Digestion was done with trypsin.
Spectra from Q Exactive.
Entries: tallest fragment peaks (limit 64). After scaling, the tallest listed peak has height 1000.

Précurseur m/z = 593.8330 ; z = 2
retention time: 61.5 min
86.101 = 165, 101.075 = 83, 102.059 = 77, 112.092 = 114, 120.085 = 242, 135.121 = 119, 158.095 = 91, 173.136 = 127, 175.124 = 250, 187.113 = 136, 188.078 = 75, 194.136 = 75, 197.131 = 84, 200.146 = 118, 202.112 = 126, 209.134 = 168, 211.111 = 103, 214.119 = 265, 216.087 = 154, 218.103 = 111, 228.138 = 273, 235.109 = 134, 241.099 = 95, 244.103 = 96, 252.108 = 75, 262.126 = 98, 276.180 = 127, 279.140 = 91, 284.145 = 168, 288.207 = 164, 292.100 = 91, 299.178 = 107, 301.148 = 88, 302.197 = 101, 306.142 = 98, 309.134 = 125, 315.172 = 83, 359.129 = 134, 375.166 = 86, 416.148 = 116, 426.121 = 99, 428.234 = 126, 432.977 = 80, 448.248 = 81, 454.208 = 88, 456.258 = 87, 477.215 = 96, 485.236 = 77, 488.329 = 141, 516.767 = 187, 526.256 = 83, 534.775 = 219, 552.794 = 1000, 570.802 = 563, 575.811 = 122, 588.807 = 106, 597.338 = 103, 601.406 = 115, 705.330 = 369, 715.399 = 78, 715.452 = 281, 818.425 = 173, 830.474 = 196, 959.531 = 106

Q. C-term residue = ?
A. R, that is, arginine.

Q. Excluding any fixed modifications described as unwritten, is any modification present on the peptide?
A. The answer is no.

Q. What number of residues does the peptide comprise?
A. 10 residues in total.

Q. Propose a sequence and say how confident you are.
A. INEDNISILR - very high

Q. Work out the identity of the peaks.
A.
- a1, 86.10
- Imm-E, 102.06
- y1-NH3, 158.10
- y1, 175.12
- a2, 200.15
- b2-NH3, 211.11
- b2, 228.14
- y2, 288.21
- int NIS, 315.17
- int NED, 359.13
- b4-H2O, 454.21
- y4, 488.33
- y5, 601.41
- y6, 715.45
- y7, 830.47
- y8, 959.53

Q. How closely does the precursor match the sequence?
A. From the calculated m/z, 593.8250, an error of +13.6 ppm follows.

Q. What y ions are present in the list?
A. y1, y2, y4, y5, y6, y7 and y8.

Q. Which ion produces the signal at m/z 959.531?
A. m/z 959.531: y8, the last 8 residues (EDNISILR), charge 1+.